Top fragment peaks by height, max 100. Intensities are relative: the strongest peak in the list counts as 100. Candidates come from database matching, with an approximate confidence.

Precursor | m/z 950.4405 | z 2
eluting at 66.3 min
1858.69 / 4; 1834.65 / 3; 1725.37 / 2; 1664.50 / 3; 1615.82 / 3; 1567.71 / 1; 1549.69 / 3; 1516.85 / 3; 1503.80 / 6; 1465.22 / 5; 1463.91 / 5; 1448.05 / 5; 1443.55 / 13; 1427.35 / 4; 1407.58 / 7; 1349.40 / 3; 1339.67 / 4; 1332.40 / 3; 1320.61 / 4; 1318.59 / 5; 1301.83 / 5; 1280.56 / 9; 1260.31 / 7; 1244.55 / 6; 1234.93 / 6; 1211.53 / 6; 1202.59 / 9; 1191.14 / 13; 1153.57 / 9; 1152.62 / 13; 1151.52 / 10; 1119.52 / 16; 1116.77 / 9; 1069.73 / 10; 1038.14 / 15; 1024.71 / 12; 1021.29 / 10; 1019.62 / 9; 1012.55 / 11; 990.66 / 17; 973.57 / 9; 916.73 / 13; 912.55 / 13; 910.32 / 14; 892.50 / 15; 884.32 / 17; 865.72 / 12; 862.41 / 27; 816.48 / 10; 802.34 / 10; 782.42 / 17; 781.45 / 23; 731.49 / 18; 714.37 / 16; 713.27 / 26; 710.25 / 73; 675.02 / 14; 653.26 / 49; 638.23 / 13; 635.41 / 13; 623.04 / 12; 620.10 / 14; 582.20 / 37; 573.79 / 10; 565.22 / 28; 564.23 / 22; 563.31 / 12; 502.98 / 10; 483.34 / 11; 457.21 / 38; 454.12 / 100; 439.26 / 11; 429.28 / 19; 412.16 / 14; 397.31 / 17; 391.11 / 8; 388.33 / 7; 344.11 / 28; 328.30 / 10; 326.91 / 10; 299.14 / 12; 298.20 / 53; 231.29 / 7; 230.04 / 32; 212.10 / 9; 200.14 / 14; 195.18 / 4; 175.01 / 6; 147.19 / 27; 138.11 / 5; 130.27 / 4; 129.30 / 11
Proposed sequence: TQNIYELQEAGAQGVC(+47.98)K - 0.90
PTMs: trioxidation on C16
Elemental formula: C78H126N22O31S
Calculated mass: 1898.8680 Da
Mass error: -0.8 ppm
Intensity explained: 54%
Cleavages seen: 15 of 16
Protein match: Vitellogenin 2 (vtg2, Q1MTC4)
Species: Danio rerio
Order taken from the database: T1-Q2
Labelled peaks: 454.12: y4, 710.25: y7, 298.20: y2, 653.26: y6, 457.21: b4, 582.20: y5, 230.04: b2, 565.22: y5-NH3, 344.11: b3, 147.19: y1, 862.41: b7, 713.27: y13-H2O++, 781.45: y8, 564.23: y5-H2O, 429.28: a4, 397.31: y3, 1119.52: b9, 910.32: y9, 1443.55: y13, 439.26: b4-H2O, 1151.52: y11, 212.10: b2-H2O, 1280.56: y12, 391.11: y8++, 1503.80: b14, 1318.59: b12

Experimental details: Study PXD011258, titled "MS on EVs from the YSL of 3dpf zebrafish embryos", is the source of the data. This one is from Danio rerio. Sample conditions: material: extracellular vesicles. The digestion used trypsin. Spectra were recorded on LTQ Orbitrap using HCD fragmentation. Expect fragment mass errors of up to 0.5 m/z.